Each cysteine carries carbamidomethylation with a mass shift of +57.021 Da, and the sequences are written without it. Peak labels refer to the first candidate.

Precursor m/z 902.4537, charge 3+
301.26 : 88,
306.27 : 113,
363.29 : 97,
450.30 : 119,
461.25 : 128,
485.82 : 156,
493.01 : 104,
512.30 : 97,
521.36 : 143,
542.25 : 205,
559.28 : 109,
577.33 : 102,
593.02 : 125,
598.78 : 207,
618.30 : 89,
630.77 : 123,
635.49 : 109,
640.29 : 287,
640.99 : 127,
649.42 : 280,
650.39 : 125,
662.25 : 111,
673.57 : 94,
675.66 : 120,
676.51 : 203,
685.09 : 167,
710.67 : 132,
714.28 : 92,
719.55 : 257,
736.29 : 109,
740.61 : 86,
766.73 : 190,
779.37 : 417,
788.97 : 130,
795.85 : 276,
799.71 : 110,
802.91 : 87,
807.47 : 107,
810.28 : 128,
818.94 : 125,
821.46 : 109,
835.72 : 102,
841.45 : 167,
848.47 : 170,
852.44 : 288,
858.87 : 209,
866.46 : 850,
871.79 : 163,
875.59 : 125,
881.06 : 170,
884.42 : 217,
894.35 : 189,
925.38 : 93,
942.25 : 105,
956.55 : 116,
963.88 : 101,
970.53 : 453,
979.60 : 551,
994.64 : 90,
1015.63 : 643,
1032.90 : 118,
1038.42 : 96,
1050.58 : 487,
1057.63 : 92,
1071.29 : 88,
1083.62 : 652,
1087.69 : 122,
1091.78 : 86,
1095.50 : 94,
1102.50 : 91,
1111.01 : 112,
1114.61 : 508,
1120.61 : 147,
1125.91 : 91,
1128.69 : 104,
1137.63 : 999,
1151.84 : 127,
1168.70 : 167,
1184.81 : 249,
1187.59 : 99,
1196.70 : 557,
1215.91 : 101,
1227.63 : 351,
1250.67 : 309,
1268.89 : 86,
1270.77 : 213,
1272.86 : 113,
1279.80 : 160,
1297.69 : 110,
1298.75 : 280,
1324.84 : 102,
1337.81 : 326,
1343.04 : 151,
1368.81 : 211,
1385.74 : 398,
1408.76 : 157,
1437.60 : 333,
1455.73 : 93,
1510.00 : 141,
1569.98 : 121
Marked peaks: y(3) +STR = 363.29; y(4) +S = 450.30; y(5) +A = 521.36; y(6) +E = 650.39; y(7) +E = 779.37; y(8) +S = 866.46; y(9) +L = 979.60; y(10) +A = 1050.58; y(11) +S = 1137.63; y(12) +L = 1250.67; y(13) +S = 1337.81; y(14) +A = 1408.76; b(7) = 841.45; b(8) +E = 970.53; b(8)++ = 485.82; b(9) +L = 1083.62; b(10) +L = 1196.70; b(11) +T = 1297.69; b(11)++ = 649.42; b(12) +A = 1368.81; b(12)++ = 685.09; b(13) +S = 1455.73; b(21)++ = 1128.69; b(23)++ +SS = 1215.91; y(8)-H2O = 848.47; y(11)-NH3 = 1120.61; b(13)-H2O++ = 719.55; a(10) = 1168.70; b(11)-H2O or y(24)-H2O++ = 1279.80
Proposed peptide: ERPTELDELLTASLSALSEEASSTR, probability 99%
Mods: none
Elemental formula: C112H189N31O46
Error: -0.4 ppm
Share of listed intensity explained: 43%
Cleavages seen: 17 of 24
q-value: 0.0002
Neutral mass: 2704.339 Da
Order not shown by the fragments: E1-D7, T24-R25

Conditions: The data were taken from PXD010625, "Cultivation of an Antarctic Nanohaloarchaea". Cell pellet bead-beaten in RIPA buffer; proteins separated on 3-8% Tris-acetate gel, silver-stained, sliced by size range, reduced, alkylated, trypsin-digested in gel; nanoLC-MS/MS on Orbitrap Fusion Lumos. Experimental condition: run type: fraction series; organism: Candidatus Nanohaloarchaeum antarcticus with Halorubrum lacusprofundi (enrichment co-culture); material: cells (whole cell protein extract); extract: SDS-PAGE gel slice, in-gel trypsin digest; fraction: gel slice 95-175 kDa. Proteins were proteolysed with trypsin. Recorded on Orbitrap Fusion Lumos. The fragment scans are low resolution (about ±0.5 m/z).